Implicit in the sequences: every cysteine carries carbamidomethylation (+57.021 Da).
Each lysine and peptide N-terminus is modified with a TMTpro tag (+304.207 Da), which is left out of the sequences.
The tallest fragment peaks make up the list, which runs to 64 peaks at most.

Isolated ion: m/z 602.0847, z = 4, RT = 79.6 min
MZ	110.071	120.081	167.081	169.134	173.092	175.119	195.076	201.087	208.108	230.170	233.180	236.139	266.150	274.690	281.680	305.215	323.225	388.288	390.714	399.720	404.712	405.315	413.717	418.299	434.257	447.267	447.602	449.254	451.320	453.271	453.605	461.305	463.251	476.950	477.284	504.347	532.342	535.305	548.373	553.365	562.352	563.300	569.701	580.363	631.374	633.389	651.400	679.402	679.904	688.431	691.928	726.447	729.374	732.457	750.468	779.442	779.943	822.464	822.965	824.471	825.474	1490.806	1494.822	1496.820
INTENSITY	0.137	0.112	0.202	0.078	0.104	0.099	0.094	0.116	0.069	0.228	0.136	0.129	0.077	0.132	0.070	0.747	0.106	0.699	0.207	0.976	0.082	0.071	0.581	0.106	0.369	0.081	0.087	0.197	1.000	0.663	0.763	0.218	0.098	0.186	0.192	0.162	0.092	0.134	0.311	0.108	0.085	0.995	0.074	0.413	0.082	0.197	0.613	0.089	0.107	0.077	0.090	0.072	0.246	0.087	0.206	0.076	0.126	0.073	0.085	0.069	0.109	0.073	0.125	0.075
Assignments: 281.68 (y2-H2O++), 305.22 (tag ion), 434.26 (b1), 451.32 (y1), 535.31 (a2), 562.35 (y2-H2O), 563.30 (b2), 580.36 (y2), 633.39 (y3-H2O), 651.40 (y3), 679.40 (b7-H3PO4++), 679.90 (b7-H3PO4++ isotope), 691.93 (y7++), 729.37 (b4-H3PO4), 732.46 (y4-H2O), 750.47 (y4), 779.44 (b9-H3PO4++), 779.94 (b9-H3PO4++ isotope)
Peptide call: EEPS[+79.9663]PVKAEVAEK (0.99)
PTMs: phosphorylation on S4
Chemical formula: C85[13C]21H177N18[15N]6O35P
Mass error: +1.0 ppm
Share of listed intensity explained: 40%
Bonds covered: 7 of 12
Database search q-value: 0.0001
Organism: Homo sapiens
Observed mass: 2404.310 Da

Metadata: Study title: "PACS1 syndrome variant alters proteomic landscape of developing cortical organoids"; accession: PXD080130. Biological source: Homo sapiens. Sample details: material: cortical organoids. Cleavage enzyme: trypsin. Note that the data were acquired on Orbitrap Fusion Lumos with HCD fragmentation.